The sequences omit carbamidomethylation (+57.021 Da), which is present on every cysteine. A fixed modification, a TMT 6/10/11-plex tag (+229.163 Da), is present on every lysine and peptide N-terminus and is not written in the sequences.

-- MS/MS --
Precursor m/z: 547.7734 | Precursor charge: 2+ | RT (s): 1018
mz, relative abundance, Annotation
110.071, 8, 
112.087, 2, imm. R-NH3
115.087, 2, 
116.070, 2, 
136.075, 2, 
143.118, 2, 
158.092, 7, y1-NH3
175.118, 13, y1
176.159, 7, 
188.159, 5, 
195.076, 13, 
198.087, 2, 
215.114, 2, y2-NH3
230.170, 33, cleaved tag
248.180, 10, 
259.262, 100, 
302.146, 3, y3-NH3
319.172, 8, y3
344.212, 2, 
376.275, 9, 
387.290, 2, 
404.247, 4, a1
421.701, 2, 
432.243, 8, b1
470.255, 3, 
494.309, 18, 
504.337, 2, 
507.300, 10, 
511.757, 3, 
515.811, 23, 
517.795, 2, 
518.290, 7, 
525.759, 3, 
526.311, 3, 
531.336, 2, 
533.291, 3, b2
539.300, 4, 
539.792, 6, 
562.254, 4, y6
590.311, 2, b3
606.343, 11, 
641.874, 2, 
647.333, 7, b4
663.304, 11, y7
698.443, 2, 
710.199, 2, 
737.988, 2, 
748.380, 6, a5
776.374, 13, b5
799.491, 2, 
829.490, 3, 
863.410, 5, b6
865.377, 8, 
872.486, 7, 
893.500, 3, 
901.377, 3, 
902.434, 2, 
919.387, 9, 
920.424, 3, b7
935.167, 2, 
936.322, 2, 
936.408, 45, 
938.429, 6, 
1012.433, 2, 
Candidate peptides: {"W[Oxidation]TGGESGR": 0.90}
Mods: oxidation on W1; Precursor mass error: -3.0 ppm; Order taken from the database: none

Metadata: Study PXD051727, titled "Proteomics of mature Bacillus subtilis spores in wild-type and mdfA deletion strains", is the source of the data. Taxon: Bacillus subtilis PY79. Peptides were generated by digestion with trypsin. Tandem mass spectra were obtained on Orbitrap Fusion.